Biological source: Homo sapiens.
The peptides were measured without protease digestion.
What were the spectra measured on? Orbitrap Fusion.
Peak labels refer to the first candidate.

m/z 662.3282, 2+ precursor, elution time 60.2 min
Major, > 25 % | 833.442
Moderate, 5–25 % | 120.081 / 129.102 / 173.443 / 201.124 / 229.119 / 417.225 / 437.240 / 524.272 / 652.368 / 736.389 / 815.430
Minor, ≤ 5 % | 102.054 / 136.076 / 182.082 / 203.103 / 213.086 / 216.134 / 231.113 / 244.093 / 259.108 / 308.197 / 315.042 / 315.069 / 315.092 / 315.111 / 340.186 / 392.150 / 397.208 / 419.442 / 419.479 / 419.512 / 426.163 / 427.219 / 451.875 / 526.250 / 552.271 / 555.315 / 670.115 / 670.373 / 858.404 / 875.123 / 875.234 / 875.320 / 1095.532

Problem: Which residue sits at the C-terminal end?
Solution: Tyrosine (Y).

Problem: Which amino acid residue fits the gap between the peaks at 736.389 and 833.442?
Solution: Observed 97.053, residue mass 97.053, matched to proline (P).

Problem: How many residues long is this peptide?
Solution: 11 residues in total.

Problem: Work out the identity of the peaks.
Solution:
* 182.082 = y1+ +Y
* 397.208 = y3+ +SK
* 526.250 = y4+ +E
* 736.389 = y6+ +PL
* 833.442 = y7+ +P
* 417.225 = y7++
* 1095.532 = y9+ +FD
* 229.119 = b2+ +VE
* 815.430 = y7-H2O+
* 201.124 = a2+
* 213.086 = internal DP
* 216.134 = internal SK
* 308.197 = internal PPL
* 340.186 = internal PLE
* 427.219 = internal PLES
* 437.240 = internal PPLE
* 524.272 = internal PPLES
* 555.315 = internal PLESK
* 652.368 = internal PPLESK
* 102.054 = E immonium
* 120.081 = F immonium
* 136.076 = Y immonium

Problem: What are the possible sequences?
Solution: VEFDPPLESKY 0.99

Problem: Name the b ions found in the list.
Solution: b2.

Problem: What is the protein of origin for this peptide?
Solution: TNF receptor-associated factor 6 (TRAF6, Q9Y4K3), residues 58 to 68.